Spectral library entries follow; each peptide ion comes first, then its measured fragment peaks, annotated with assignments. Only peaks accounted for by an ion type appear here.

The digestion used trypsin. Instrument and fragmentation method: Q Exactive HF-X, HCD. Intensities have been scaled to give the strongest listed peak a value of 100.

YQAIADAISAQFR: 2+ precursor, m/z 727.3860
120.083 33 F immonium
136.077 86 Y immonium
175.121 11 y1+
185.131 6 internal-AI
264.138 6 a2+
275.106 18 b2-NH3+
292.133 100 b2+
346.143 7 b3-NH3+
363.171 88 b3+
434.208 7 internal-SAQF
521.290 7 y4+
608.323 30 y5+
721.409 20 y6+
792.446 34 y7+
907.474 42 y8+
978.512 85 y9+
1091.593 45 y10+
1162.636 78 y11+
Confidence: confident

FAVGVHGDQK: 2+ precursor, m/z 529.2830
110.073 24 H immonium
120.083 100 F immonium
129.104 77 y1-H2O+
130.088 19 y1-NH3+
147.115 33 y1+
191.121 65 a2+
195.091 20 internal-HG
219.116 79 b2+
257.164 36 y2-H2O+
258.147 38 y2-NH3+
275.175 29 y2+
310.118 14 internal-HGD
375.206 15 b4+
420.228 31 y8++
447.225 27 y4+
455.745 15 y9++
584.286 45 y5+
740.377 72 y7+
783.388 23 b8+
839.448 46 y8+
910.489 15 y9+
Confidence: confident

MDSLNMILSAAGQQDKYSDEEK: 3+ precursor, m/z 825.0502
104.055 51 M immonium
129.104 21 y1-H2O+
147.115 32 y1+
219.083 24 a2+
228.137 17 internal-LN
246.094 19 internal-NM
247.078 62 b2+
276.157 19 y2+
316.100 32 b3-H2O+
334.111 57 b3+
359.180 26 internal-LNM
429.184 15 b4-H2O+
544.213 25 b5-NH3+
561.241 17 b5+
699.323 18 y12++
734.840 21 y13++
770.328 16 y6+
778.358 63 y14++
834.900 100 y15++
891.443 72 y16++
956.966 39 y17++
1013.986 51 y18++
1034.987 21 b19++
1070.536 20 y19++
1114.052 23 y20++
1171.567 17 y21++
1326.599 19 y11+
Confidence: probable

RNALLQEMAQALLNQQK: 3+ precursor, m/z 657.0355
101.073 26 Q immonium
104.055 52 M immonium
129.104 24 y1-H2O+
147.115 32 y1+
413.238 41 b7++
455.279 35 b4+
517.277 51 y4+
568.364 45 b5+
613.827 40 b11++
630.366 53 y5+
696.425 33 b6+
814.489 49 y7+
825.468 100 b7+
925.522 27 y8-NH3+
942.544 27 y8+
956.510 33 b8+
1013.595 22 y9+
1027.546 26 b9+
Confidence: confident

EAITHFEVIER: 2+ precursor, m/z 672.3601
110.073 11 H immonium
120.083 100 F immonium
175.121 19 y1+
201.090 16 b2+
314.184 10 y5-H2O++
465.252 23 y7++
515.776 20 y8++
645.365 12 y5+
663.354 26 p-H2O++
792.435 27 y6+
929.495 21 y7+
1030.545 17 y8+
Confidence: confident